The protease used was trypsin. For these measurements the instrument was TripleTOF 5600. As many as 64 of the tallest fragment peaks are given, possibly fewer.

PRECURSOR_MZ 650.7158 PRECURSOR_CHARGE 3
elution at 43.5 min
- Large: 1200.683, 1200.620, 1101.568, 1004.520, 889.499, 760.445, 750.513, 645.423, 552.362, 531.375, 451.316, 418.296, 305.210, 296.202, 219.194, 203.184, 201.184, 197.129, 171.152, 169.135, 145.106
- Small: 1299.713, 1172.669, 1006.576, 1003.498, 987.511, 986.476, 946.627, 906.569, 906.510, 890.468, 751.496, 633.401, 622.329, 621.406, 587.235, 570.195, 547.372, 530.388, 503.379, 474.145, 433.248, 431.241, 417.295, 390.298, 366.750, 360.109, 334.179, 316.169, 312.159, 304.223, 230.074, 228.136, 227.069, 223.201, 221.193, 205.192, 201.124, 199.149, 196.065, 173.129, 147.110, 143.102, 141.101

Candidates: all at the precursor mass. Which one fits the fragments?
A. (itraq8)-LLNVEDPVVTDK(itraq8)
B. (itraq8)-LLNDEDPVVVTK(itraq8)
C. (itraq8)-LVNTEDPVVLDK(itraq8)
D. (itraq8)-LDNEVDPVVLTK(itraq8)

B. Count of matched b and y ions: 4 for A, 13 for B, 3 for C and 3 for D.

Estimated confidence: 99%
Annotation:
- internal PV-CO, 169.135
- internal VT-CO, 173.129
- internal PV, 197.129
- internal VT, 201.124
- internal LN, 228.136
- internal ND, 230.074
- whole tag, 305.210
- y4-H2O++, 366.750
- a1+, 390.298
- b1+, 418.296
- y1+, 451.316
- internal NDED, 474.145
- a2+, 503.379
- b2+, 531.375
- y2+, 552.362
- b3+, 645.423
- y4+, 750.513
- b4+, 760.445
- b5+, 889.499
- y6+, 946.627
- b6-NH3+, 987.511
- b6+, 1004.520
- b7+, 1101.568
- y8-H2O+, 1172.669
- b8+, 1200.620
- b9+, 1299.713